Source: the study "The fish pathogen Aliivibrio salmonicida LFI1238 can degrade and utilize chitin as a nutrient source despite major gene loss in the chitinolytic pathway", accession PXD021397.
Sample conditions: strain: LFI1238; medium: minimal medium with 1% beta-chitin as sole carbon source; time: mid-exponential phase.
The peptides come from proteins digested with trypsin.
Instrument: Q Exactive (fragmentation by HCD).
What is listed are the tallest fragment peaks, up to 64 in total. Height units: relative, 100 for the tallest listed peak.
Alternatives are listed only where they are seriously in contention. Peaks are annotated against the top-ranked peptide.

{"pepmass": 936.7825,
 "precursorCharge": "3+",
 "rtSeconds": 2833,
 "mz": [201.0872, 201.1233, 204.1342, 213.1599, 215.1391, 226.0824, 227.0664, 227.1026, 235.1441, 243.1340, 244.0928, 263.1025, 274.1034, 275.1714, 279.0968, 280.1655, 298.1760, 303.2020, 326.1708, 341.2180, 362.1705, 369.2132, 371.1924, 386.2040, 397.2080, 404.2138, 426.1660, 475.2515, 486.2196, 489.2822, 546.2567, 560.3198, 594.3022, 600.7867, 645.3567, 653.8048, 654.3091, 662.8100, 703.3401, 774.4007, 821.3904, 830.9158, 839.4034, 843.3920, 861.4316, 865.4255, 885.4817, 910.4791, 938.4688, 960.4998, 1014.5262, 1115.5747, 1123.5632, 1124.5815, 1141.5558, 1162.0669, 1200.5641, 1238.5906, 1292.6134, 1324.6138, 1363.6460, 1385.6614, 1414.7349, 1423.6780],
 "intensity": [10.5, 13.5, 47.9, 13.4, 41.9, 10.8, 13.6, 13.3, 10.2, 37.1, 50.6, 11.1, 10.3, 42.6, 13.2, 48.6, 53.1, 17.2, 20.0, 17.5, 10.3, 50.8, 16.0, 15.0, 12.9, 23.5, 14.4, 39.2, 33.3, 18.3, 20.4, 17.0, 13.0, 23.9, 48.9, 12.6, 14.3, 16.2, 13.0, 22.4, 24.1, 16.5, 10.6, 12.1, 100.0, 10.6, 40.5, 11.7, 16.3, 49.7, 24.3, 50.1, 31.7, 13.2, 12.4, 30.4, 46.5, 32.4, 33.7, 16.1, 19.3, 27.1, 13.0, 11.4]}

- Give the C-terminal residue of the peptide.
  Lysine (K)

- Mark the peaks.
  204.13 -> y2, 275.17 -> y3, 404.21 -> y4, 475.25 -> y5, 645.36 -> y7, 774.40 -> y8, 861.43 -> y9, 960.50 -> y10, 1123.56 -> y11, 1238.59 -> y12, 1385.66 -> y13, 865.43 -> y17++, 1162.07 -> y22++, 243.13 -> b2, 371.19 -> b3, 486.22 -> b4, 1324.61 -> b12, 662.81 -> b12++, 1423.68 -> b13, 843.39 -> b15++, 386.20 -> y4-H2O, 653.80 -> b12-H2O++, 703.34 -> b13-H2O++, 215.14 -> a2, 201.09 -> int. AE, 244.09 -> int. QD, 263.10 -> int. FD, 274.10 -> int. SEG, 279.10 -> int. DY, 362.17 -> int. VFD, 426.17 -> int. FDY, 594.30 -> int. PPRNE, 654.31 -> b12-H2O++ 13C

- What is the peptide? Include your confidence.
  LEQDPPRNETGSVFDYVSEGLAEAGK - 99%